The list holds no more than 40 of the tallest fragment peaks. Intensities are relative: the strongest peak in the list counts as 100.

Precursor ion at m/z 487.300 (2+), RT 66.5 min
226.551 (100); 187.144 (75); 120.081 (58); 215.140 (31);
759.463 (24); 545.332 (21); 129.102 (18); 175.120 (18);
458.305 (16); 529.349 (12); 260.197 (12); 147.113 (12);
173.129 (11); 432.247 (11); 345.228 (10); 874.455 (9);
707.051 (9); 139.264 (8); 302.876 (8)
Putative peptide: TITLLGDLK (secure)
Mods: none
Elemental formula: C44H80N10O14
Backbone bonds with an ion: 5 of 8
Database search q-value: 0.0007
Measured neutral mass: 972.585 Da
Order not fixed by the main ion series: T1-I2, T3-L4, G6-D7
Assignments: 187.144 (a2), 215.140 (b2), 759.463 (y7), 545.332 (y5), 129.102 (y1-H2O), 260.197 (y2), 147.113 (y1), 432.247 (y4)

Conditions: The sample analysed here came from Fomitopsis pinicola. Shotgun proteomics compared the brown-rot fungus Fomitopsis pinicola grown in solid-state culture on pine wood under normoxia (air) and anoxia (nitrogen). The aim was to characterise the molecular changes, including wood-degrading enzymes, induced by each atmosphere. Proteolysis: trypsin. Instrument of acquisition: Orbitrap Exploris 480.